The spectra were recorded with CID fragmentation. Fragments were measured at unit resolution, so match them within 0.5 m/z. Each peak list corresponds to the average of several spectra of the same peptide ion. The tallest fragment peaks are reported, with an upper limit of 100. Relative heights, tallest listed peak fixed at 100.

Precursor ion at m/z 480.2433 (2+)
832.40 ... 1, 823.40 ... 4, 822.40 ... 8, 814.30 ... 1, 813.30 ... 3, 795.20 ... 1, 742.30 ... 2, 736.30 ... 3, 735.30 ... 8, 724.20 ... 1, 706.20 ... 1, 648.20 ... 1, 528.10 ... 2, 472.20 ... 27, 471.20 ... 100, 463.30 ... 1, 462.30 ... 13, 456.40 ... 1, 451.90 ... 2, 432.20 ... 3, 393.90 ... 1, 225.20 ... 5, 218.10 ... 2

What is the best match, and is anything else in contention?
HSSSETIAK - near certain, 99%

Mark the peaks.
y2+ 218.10, b2+ 225.20, y4+ 432.20, precursor-H2O++ 471.20, b5+ 528.10, y7+ 735.30, y7+ isotope 736.30, b7+ 742.30, b8+ 813.30, b8+ isotope 814.30, y8+ 822.40, y8+ isotope 823.40

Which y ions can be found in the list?
y2, y4, y7 and y8.

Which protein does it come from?
Alkyl hydroperoxide reductase C (ahpC, P0AE08), residues 83 to 91.

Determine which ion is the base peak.
The peak at m/z 471.20 is assigned to precursor-H2O++, which represents the whole peptide after loss of water.